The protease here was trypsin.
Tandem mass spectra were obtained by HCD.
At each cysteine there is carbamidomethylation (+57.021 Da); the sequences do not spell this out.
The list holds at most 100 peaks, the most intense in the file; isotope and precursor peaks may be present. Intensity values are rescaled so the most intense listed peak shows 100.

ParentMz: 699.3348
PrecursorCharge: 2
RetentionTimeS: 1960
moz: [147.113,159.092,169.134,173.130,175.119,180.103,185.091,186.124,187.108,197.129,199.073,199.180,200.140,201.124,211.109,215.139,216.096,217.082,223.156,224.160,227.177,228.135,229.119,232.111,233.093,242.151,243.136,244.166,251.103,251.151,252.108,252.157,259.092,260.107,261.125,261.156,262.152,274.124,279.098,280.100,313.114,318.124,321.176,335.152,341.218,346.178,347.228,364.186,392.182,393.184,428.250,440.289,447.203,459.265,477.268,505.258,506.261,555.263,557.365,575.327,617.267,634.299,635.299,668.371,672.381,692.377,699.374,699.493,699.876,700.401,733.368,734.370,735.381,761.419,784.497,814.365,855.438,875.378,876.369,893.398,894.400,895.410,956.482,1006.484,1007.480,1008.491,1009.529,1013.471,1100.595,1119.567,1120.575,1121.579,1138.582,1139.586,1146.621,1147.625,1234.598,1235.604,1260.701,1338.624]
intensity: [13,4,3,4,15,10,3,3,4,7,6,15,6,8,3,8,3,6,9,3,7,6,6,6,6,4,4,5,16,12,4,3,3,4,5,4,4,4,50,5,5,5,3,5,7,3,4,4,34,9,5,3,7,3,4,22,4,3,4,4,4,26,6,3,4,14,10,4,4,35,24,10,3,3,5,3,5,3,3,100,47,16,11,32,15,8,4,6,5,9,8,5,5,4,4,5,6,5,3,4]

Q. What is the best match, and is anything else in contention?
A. YDLICVEGLCR (prob. 0.99)

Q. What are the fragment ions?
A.
* 175.119 = y1+
* 199.180 = internal-LI-CO
* 201.124 = internal-DL-CO
* 227.177 = internal-LI
* 229.119 = internal-DL
* 232.111 = internal-CV-CO
* 251.103 = a2+
* 252.108 = a2+ M+1
* 260.107 = internal-CV
* 274.124 = internal-IC
* 279.098 = b2+
* 280.100 = b2+ M+1
* 318.124 = y2-NH3+
* 335.152 = y2+
* 364.186 = a3+
* 392.182 = b3+
* 393.184 = b3+ M+1
* 447.203 = y7++
* 617.267 = y5-NH3+
* 634.299 = y5+
* 635.299 = y5+ M+1
* 733.368 = y6+
* 734.370 = y6+ M+1
* 876.369 = y7-NH3+
* 1006.484 = y8+
* 1007.480 = y8+ M+1
* 1008.491 = y8+ M+2
* 1119.567 = y9+
* 1120.575 = y9+ M+1
* 1121.579 = y9+ M+2
* 1234.598 = y10+
* 1235.604 = y10+ M+1

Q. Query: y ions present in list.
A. y1, y2, y5, y6, y7, y8, y9 and y10.

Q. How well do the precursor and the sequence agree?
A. With a calculated m/z of 699.3312, the error comes to +5.1 ppm.